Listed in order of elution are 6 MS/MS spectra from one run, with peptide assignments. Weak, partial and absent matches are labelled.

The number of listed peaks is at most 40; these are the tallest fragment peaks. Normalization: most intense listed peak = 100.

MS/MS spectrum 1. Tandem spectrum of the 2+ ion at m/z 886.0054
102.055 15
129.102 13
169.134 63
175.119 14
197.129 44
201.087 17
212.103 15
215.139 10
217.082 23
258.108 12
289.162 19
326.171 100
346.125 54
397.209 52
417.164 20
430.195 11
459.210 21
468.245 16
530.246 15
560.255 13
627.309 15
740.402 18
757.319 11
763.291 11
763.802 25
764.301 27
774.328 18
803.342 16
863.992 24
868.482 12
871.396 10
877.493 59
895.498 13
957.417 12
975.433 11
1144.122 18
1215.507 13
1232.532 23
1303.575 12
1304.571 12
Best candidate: TLNLTLKVWRQENR
Chance of being right: 0.60
Annotation:
mz,ion
102.055,imm(E)
175.119,y1
197.129,b2-H2O
215.139,b2
289.162,y2
877.493,precursor-NH3(2+)

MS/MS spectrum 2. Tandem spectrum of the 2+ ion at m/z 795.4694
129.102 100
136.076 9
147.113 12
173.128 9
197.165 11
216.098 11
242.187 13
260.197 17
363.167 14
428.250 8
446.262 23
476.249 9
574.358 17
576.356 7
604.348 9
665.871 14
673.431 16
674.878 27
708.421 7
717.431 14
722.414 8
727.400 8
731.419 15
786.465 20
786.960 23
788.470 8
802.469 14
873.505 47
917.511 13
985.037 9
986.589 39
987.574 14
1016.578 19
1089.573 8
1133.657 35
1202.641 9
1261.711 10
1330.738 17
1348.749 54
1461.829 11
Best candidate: KISQFIAEVKGELK
Chance of being right: 0.99
Annotation:
mz,ion
129.102,y1-H2O
147.113,y1
216.098,int. SQ
242.187,b2
260.197,y2
363.167,int. SQF
428.250,y4-H2O
446.262,y4
476.249,int. ISQF
574.358,y5
604.348,b5
665.871,b12(2+)
673.431,y6
674.878,y12(2+)
717.431,b6
722.414,b13(2+)
731.419,y13(2+)
786.465,precursor-H2O(2+)
786.960,precursor-NH3(2+)
788.470,b7
802.469,y7
873.505,y8
917.511,b8
986.589,y9
1016.578,b9
1133.657,y10
1261.711,y11
1330.738,b12
1348.749,y12
1461.829,y13

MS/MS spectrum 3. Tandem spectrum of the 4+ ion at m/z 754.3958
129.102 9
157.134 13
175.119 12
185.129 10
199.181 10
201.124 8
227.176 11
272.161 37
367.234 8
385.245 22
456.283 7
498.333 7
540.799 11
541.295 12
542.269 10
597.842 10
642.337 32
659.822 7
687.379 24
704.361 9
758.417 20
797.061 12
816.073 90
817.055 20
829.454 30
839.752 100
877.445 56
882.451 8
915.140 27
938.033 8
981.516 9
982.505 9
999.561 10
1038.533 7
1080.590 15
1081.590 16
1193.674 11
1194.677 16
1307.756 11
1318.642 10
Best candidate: SAILLAGMFADGTTTVRQPAVTRDHTER
Chance of being right: 0.90
Annotation:
mz,ion
175.119,y1
199.181,int. IL-CO
201.124,int. TV
227.176,int. IL
272.161,b3
367.234,b4-H2O
385.245,b4
498.333,b5
542.269,y4
642.337,y17(3+)
704.361,y19(3+)
797.061,y21(3+)
816.073,y22(3+)
839.752,y23(3+)
877.445,y24(3+)
915.140,y25(3+)
Another precursor seems to contribute: AIINRMGFNNEGIAAGVENIR (3+, m/z 753.73): b2 185.129, y6 687.379, y7 758.417, y8 829.454, y10 999.561

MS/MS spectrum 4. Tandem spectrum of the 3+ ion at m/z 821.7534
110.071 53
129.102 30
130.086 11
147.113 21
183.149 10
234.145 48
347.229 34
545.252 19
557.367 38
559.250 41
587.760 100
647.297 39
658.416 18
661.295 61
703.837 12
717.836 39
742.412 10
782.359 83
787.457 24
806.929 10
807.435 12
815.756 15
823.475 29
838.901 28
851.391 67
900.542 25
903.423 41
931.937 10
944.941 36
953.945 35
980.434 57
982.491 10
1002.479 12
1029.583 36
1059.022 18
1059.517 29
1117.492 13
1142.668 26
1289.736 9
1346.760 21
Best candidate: STRDYLDEHGFLEIETPILSK
Chance of being right: 0.99
Annotation:
mz,ion
110.071,imm(H)
129.102,y1-H2O
130.086,y1-NH3
147.113,y1
234.145,y2
347.229,y3
557.367,y5
559.250,b9(2+)
587.760,b10(2+)
658.416,y6
661.295,b11(2+)
717.836,b12(2+)
742.412,y13(2+)
782.359,b13(2+)
787.457,y7
806.929,y14(2+)
807.435,y14(2+) M+1
815.756,precursor-H2O(3+)
838.901,b14(2+)
851.391,b7
900.542,y8
903.423,b15(2+)
944.941,b16-H2O(2+)
953.945,b16(2+)
980.434,b8
1002.479,b17(2+)
1029.583,y9
1059.022,b18(2+)
1059.517,b18(2+) M+1
1117.492,b9
1142.668,y10
1289.736,y11
1346.760,y12

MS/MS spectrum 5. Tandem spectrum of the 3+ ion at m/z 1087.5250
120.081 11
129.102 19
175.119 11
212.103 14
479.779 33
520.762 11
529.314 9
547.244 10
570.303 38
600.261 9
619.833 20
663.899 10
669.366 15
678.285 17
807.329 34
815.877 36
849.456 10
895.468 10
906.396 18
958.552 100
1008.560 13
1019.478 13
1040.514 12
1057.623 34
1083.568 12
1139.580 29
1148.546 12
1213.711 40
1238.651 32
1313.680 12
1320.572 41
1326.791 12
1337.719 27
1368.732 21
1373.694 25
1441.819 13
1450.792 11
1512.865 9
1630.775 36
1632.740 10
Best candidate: KVGPGMPVEITGFSETPNVGDELVEMENER
Chance of being right: 0.90
Annotation:
mz,ion
120.081,imm(F)
175.119,y1
212.103,int. GPG
547.244,y4
570.303,b6
678.285,y5
807.329,y6
815.877,y14(2+)
895.468,b9
906.396,y7
1008.560,b10
1019.478,y8
1313.680,b13
1320.572,y11
1630.775,precursor(2+)

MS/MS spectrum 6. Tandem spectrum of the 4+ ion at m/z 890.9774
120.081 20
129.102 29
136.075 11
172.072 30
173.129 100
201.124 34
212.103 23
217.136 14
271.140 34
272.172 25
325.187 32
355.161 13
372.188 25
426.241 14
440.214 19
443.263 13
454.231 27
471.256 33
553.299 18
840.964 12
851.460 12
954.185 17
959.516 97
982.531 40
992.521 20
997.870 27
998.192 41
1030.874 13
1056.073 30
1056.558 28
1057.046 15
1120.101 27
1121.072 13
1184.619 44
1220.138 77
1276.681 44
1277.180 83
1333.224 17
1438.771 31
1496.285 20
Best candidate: SIGNVVDPNLLAEQFGPEPVRYYLVRDITTGK
Chance of being right: 0.90
Annotation:
mz,ion
120.081,imm(F)
129.102,y1-H2O
136.075,imm(Y)
172.072,int. GN
173.129,a2
201.124,b2
212.103,int. PN
271.140,int. GNV
325.187,int. PNL
355.161,b4-NH3
372.188,b4
440.214,int. DPNL
443.263,a5
454.231,b5-NH3
471.256,b5
553.299,b6-NH3
851.460,y22(3+)
959.516,y25(3+)
982.531,y17(2+)
1030.874,y27(3+)
1056.073,y18(2+)
1120.101,y19(2+)
1184.619,y20(2+)
1220.138,y21(2+)
1276.681,y22(2+)
1277.180,y22(2+) M+1
1333.224,y23(2+)
1438.771,y25(2+)
1496.285,y26(2+)

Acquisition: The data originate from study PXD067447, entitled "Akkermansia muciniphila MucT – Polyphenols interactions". The sample is from Akkermansia muciniphila ATCC BAA-835. Protein cleavage by trypsin. Instrument used: Orbitrap Exploris 480. Fragmentation used: HCD.